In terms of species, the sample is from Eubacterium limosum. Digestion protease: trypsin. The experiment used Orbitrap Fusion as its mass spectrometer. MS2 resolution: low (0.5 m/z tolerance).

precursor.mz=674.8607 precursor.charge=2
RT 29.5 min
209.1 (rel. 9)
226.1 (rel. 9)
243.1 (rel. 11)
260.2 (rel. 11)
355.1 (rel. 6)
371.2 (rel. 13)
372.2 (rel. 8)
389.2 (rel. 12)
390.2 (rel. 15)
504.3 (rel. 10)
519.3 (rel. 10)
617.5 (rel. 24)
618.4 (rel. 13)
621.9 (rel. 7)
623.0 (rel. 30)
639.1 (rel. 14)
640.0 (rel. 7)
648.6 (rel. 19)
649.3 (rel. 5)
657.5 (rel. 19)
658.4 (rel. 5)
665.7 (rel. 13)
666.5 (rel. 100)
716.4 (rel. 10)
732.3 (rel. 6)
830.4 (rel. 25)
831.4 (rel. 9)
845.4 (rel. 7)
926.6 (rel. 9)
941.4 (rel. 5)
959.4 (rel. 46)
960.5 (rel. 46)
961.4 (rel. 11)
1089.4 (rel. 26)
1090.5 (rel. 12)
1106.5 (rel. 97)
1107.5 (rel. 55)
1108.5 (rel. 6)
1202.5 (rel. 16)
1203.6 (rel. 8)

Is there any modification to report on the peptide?
No reportable modification.

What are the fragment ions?
y(2) +IK = 260.2 | y(3) +E = 389.2 | y(4) +D = 504.3 | y(6) +VL = 716.4 | y(7) +N = 830.4 | y(8) +E = 959.4 | y(9) +F = 1106.5 | b(2) +NK = 243.1 | b(3) +F = 390.2 | b(4) +E = 519.3 | b(6) +NV = 732.3 | b(7) +L = 845.4 | b(9) +DE = 1089.4 | b(10) +I = 1202.5 | y(3)-H2O = 371.2 | y(8)-H2O = 941.4 | b(2)-NH3 = 226.1 | precursor-H2O^2 = 665.7 | y(7) isotope = 831.4 | b(9) isotope = 1090.5 | y(9) isotope = 1107.5 | b(10) isotope = 1203.6

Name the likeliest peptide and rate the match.
  NKFENVLDEIK - 99%

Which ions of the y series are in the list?
y2, y3, y4, y6, y7, y8 and y9.

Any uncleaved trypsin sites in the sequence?
Missed cleavages: 1; C-terminal to K2.

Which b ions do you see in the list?
b2, b3, b4, b6, b7, b9 and b10.